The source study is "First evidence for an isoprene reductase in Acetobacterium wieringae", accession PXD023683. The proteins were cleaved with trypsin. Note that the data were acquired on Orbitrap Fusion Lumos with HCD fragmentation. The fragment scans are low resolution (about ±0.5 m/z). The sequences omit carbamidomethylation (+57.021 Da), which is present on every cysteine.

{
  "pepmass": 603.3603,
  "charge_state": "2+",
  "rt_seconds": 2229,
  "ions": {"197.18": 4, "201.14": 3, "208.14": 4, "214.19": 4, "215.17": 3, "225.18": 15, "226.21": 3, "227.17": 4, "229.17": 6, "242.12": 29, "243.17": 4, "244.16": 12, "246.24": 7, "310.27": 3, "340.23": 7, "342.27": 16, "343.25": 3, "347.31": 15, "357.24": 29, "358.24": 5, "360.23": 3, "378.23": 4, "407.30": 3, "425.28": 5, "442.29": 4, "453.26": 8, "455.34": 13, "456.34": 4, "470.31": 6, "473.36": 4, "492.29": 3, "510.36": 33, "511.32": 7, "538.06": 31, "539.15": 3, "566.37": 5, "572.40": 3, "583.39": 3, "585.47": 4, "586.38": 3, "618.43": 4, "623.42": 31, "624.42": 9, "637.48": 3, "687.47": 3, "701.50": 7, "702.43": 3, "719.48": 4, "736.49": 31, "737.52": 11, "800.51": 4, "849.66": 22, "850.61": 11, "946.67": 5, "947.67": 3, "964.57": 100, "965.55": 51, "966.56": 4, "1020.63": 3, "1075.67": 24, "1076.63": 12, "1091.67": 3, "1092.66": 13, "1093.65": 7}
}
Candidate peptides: {"LQDLLIYTVK": "99%"}
Molecular formula: C57H96N12O16
Calculated mass: 1204.7067 Da
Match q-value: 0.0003
Neutral mass: 1204.706 Da
Residues whose order the peaks leave open: V9-K10
Explained peaks: a2 (214.19), b2-17 (225.18), y2-17 (229.17), b2 (242.12), y2 (246.24), b3-17 (340.23), y3 (347.31), b3 (357.24), b3 M+1 (358.24), y7^2 (425.28), a4 (442.29), b4-17 (453.26), b4 (470.31), y4-18 (492.29), y4 (510.36), y4 M+1 (511.32), y9-18^2 (538.06), b5-17 (566.37), b5 (583.39), y5 (623.42), y5 M+1 (624.42), y6-17 (719.48), y6 (736.49), y6 M+1 (737.52), y7 (849.66), y7 M+1 (850.61), y8-18 (946.67), y8 (964.57), y8 M+1 (965.55), y9-17 (1075.67), y9-17 M+1 (1076.63), y9 (1092.66), y9 M+1 (1093.65)